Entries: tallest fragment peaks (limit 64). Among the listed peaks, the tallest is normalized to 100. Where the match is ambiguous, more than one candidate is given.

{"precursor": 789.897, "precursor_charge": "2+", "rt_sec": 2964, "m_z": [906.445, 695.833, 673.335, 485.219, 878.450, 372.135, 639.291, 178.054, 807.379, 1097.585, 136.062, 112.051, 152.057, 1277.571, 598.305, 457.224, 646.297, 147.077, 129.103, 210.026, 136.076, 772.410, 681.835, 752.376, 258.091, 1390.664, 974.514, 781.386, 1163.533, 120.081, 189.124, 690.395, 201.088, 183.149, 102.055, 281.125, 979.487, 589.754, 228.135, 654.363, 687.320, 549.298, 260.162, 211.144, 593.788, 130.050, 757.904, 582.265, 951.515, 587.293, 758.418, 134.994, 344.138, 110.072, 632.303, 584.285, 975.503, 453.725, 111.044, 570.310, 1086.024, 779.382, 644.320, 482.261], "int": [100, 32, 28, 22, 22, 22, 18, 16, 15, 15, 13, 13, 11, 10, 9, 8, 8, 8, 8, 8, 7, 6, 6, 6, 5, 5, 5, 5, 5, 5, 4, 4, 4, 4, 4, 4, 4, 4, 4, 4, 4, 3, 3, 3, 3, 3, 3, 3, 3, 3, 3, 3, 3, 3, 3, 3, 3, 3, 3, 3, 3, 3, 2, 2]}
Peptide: SRSGQAGYVPC[Carbamidomethyl]NILG 0.99
Mods: carbamidomethylation on C11; Elemental formula: C66H107N21O22S; Intensity explained: 62%; Protein: Epidermal growth factor receptor kinase substrate 8-like protein 2 (EPS8L2, Q9H6S3); Stretches of unproven order: S1-A6, P10-C11
Matched peaks: {"189.124": "y2", "673.335": "y6", "772.410": "y7", "587.293": "b6", "644.320": "b7", "807.379": "b8", "906.445": "b9", "453.725": "b9++", "1163.533": "b11", "582.265": "b11++", "1277.571": "b12", "639.291": "b12++", "1390.664": "b13", "695.833": "b13++", "752.376": "b14++", "687.320": "b13-NH3++", "779.382": "a8", "878.450": "a9", "781.386": "precursor-NH3++", "228.135": "internal NI", "258.091": "internal PC[Carbamidomethyl]", "372.135": "internal PC[Carbamidomethyl]N", "485.219": "internal PC[Carbamidomethyl]NI", "598.305": "internal PC[Carbamidomethyl]NIL", "136.076": "imm Y"}

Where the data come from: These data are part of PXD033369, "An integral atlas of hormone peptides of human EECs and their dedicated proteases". The sample was prepared from Homo sapiens. Conditions of this sample: genotype: PCSK2 knockout. Proteolysis was carried out with trypsin. Tandem mass spectra were obtained on Orbitrap Exploris 480.